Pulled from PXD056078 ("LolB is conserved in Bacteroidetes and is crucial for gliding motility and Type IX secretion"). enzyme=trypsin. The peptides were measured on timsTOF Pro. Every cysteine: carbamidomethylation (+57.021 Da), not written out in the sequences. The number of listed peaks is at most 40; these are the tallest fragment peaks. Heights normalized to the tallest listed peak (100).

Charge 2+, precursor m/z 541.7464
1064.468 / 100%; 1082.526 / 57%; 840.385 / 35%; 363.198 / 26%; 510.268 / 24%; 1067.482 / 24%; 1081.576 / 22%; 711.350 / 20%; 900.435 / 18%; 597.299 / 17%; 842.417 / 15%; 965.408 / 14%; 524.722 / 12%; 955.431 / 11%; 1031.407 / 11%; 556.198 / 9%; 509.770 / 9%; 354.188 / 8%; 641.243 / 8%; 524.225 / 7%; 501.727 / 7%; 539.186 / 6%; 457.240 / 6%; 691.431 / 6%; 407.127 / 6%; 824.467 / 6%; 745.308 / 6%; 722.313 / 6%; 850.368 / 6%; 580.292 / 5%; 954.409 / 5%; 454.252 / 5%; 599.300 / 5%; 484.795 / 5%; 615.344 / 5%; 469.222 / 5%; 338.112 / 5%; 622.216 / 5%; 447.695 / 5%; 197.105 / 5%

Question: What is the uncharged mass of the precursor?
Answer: With 1.00728 as the proton mass, (m/z − 1.00728) × 2 = 1081.478 Da.

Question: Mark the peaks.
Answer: y3 at 363.20 | y4 at 510.27 | y5 at 597.30 | y6 at 711.35 | y7 at 840.39 | b5-NH3 at 556.20

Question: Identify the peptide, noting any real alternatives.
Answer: QNENSFSTR - secure

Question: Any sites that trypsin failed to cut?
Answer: Missed cleavages: none.